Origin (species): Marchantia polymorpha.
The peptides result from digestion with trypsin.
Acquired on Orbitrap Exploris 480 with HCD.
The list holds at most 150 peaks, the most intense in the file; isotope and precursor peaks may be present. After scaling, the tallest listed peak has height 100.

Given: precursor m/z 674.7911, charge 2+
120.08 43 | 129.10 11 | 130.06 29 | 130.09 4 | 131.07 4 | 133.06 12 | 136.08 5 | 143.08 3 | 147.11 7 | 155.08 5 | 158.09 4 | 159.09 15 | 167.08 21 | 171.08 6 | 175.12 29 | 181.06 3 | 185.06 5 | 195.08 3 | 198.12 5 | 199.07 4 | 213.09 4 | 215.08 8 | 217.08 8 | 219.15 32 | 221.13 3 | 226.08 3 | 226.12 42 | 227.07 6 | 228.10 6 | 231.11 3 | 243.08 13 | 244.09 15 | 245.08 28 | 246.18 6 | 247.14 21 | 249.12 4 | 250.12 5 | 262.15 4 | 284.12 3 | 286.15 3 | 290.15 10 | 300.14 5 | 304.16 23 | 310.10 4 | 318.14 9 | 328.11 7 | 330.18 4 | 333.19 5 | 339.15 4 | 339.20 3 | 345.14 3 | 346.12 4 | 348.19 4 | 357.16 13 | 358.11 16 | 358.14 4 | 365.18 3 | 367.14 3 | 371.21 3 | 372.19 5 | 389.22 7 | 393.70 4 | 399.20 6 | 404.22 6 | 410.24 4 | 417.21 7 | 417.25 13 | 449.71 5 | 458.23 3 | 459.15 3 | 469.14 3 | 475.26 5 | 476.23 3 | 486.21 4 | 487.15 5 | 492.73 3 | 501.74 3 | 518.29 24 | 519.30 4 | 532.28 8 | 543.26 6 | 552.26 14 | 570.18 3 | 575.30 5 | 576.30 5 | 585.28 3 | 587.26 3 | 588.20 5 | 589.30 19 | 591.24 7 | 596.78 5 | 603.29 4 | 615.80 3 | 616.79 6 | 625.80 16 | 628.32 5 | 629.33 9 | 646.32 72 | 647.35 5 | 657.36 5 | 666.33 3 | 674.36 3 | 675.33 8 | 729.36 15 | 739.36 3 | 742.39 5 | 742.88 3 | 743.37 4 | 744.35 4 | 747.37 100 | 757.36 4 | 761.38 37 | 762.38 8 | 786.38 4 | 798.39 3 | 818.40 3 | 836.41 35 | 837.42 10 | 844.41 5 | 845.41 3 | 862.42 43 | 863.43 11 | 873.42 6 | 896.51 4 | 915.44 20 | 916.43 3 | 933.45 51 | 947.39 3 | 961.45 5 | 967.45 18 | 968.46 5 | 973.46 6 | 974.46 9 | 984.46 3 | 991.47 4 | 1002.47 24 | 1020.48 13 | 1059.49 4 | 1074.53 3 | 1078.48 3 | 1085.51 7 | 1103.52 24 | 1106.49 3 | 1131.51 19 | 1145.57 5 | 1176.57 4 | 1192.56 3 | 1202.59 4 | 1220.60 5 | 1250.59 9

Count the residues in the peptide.
11 residues long.

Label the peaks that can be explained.
175.12 y1 +R
304.16 y2 +E
417.25 y3 +I
518.29 y4 +T
761.38 y6 +DQ
862.42 y7 +T
991.47 y8 +E
1106.49 y9 +D
243.08 b2 +(-17.03)-QM
358.11 b3 +D
487.15 b4 +E
588.20 b5 +T
158.09 y1-NH3
286.15 y2-H2O
629.33 y5-NH3
743.37 y6-H2O
744.35 y6-NH3
372.19 y6-H2O 2+
844.41 y7-H2O
973.46 y8-H2O
469.14 b4-H2O
570.18 b5-H2O
215.08 a2
459.15 a4
328.11 internal DET-H2O
345.14 internal TDQ
346.12 internal DET
519.30 y4 iso1
762.38 y6 iso1
863.43 y7 iso1

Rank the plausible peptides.
- (-17.03)-QMDETDQTIER	90%

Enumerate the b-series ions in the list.
b2, b3, b4 and b5.

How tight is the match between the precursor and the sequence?
Error +4.7 ppm vs. calculated m/z 674.7879.